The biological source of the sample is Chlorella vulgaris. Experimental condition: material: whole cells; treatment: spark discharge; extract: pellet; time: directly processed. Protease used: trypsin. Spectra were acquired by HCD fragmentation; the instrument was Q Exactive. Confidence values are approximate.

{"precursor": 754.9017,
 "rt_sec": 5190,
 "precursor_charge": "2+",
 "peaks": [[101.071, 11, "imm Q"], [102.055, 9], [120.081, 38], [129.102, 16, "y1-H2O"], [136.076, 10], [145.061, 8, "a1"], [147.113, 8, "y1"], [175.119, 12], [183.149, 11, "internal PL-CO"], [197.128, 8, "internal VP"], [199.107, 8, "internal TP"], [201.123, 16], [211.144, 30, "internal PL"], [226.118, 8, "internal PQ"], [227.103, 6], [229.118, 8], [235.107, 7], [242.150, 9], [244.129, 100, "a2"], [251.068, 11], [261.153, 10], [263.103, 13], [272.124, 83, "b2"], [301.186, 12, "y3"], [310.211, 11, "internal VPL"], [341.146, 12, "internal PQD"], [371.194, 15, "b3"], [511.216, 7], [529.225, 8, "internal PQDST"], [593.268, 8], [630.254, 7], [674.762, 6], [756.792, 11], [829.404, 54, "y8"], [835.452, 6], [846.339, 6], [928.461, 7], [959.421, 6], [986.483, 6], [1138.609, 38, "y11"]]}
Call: [+57.0215]-DVVPLVPQDSTPGK
Chance of being right: 35%
Alternative assignments: none